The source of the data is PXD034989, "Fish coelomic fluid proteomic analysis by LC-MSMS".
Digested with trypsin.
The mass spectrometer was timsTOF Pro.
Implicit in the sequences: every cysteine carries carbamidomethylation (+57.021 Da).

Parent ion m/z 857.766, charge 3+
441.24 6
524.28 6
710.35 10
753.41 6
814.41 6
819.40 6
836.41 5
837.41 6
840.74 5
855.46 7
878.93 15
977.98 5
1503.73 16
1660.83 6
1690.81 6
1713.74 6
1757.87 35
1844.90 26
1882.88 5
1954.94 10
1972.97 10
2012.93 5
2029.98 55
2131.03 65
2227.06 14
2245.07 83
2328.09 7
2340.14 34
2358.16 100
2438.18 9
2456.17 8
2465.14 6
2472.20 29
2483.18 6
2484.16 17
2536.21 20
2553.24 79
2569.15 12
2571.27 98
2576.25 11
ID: VNLNTGQSPGVKDQDYTYMILSK
How sure: 90%
PTMs: none; Molecular formula: C112H179N29O38S; Monoisotopic mass: 2570.2687 Da; Share of listed intensity explained: 70%; Backbone bonds with an ion: 10 of 22; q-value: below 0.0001; Measured neutral mass: 2570.276 Da; Order taken from the database: G10-Y16, T17-K23
Explained peaks: 855.46 y7, 1660.83 y14, 1757.87 y15, 1844.90 y16, 1972.97 y17, 2029.98 y18, 2131.03 y19, 2245.07 y20, 2358.16 y21, 2472.20 y22, 441.24 b4, 814.41 b8, 1954.94 y17-H2O, 977.98 y17-H2O^2, 2227.06 y20-H2O, 2340.14 y21-H2O, 524.28 b5-H2O, 710.35 b7-NH3, 2571.27 parent